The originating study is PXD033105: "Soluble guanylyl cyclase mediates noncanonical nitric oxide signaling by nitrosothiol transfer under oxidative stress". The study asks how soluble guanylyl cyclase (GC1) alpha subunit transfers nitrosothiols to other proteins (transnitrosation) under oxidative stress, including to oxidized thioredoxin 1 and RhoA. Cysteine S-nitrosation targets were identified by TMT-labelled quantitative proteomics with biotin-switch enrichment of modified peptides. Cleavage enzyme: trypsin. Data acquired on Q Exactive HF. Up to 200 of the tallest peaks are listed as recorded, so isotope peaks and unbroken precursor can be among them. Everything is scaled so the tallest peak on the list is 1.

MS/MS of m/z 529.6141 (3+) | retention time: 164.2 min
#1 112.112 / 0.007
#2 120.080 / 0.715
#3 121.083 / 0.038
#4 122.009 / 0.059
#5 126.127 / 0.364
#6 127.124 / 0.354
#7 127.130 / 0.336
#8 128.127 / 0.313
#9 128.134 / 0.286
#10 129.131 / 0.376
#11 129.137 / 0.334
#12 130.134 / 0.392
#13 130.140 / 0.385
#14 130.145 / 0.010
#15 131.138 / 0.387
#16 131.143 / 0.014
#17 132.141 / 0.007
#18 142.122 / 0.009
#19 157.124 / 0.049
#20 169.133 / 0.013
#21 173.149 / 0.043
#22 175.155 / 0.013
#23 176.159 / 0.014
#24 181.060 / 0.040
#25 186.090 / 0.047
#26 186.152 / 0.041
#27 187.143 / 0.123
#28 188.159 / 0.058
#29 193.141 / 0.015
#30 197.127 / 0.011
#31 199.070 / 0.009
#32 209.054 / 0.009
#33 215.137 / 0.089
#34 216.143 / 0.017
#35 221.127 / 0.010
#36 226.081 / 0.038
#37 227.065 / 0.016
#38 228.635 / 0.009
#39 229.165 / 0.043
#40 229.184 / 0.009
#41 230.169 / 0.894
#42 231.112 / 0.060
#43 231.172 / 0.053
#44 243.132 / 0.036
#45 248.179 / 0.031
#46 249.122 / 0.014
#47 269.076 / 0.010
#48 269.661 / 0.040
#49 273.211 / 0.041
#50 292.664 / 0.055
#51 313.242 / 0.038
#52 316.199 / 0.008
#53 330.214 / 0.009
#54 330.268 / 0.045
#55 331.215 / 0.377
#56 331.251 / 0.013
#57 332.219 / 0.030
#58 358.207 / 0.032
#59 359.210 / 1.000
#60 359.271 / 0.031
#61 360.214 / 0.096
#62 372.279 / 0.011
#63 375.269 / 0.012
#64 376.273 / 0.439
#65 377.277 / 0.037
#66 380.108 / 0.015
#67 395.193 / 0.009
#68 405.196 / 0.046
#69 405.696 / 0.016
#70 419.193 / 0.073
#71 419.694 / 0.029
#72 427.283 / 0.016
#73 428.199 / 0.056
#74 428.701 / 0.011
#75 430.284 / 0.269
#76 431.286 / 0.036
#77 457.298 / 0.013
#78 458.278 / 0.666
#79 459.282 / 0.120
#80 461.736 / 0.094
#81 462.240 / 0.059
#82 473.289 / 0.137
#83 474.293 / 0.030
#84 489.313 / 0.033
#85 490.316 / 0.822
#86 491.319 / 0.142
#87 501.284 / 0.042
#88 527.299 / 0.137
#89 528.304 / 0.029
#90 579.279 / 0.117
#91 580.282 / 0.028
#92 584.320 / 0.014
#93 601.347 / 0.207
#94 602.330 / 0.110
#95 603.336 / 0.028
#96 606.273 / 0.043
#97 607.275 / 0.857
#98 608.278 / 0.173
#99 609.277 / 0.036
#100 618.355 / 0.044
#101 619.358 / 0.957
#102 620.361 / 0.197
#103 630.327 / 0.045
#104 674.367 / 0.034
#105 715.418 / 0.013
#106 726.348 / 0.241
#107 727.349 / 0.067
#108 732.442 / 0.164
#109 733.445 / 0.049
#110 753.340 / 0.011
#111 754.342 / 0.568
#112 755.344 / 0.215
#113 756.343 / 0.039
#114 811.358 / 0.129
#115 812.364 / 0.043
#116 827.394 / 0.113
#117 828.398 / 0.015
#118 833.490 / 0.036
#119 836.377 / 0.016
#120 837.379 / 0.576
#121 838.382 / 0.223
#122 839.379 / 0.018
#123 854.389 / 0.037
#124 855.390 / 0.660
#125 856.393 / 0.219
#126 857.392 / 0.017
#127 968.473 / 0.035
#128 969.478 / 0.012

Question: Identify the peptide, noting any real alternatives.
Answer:
#1 [TMT6plex]-EVC[Methylthio]FTIENK[TMT6plex], 99%

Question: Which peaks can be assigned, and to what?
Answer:
- b1, 359.210
- y3, 619.358
- tag ion, 230.169
- b3, 607.275
- y2, 490.316
- imm. F, 120.080
- b2, 458.278
- b5, 855.390
- b5-18, 837.379
- b4, 754.342
- y1, 376.273
- reporter ion, 130.134
- reporter ion, 131.138
- reporter ion, 130.140
- a1, 331.215
- reporter ion, 129.131
- reporter ion, 126.127
- reporter ion, 127.124
- reporter ion, 127.130
- reporter ion, 129.137
- reporter ion, 128.127
- reporter ion, 128.134
- a2, 430.284
- a4, 726.348
- b5-18 M+1, 838.382
- b5 M+1, 856.393
- b4 M+1, 755.344
- y3-18, 601.347
- y3 M+1, 620.361
- b3 M+1, 608.278
- y4, 732.442
- y2 M+1, 491.319
- y2-17, 473.289
- int TI-28, 187.143
- b2 M+1, 459.282
- a3, 579.279
- a5, 827.394
- y3-17, 602.330
- b1 M+1, 360.214
- int TI, 215.137
- a4 M+1, 727.349
- int FT-18, 231.112
- tag ion M+1, 231.172
- y4 M+1, 733.445
- b4 M+2, 756.343
- imm. F M+1, 121.083
- y1 M+1, 377.277
- b3 M+2, 609.277
- int IE, 243.132
- y5, 833.490
- a2 M+1, 431.286
- b6, 968.473
- y4-17^2, 358.207
- y2-17 M+1, 474.293
- a1 M+1, 332.219
- y3-17 M+1, 603.336
- a3 M+1, 580.282
- b5-18 M+2, 839.379
- int TI M+1, 216.143
- b5 M+2, 857.392
- a5 M+1, 828.398
- reporter ion, 131.143
- int FT, 249.122
- y4-17, 715.418
- b6 M+1, 969.478
- int TI-18, 197.127
- int FT-28, 221.127
- reporter ion, 130.145
- reporter ion M+1, 132.141

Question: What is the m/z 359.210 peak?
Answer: Identity of m/z 359.210: b1 - the first residue (E), charge 1+.

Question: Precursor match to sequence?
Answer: -2.8 ppm, based on a calculated m/z of 529.6156.

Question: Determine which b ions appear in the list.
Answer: b1, b2, b3, b4, b5 and b6.

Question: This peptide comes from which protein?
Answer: Staphylococcal nuclease domain-containing protein 1 (Snd1, Q78PY7, Mus musculus), residues 94 to 102; the same sequence is also encoded elsewhere (other genes: 1).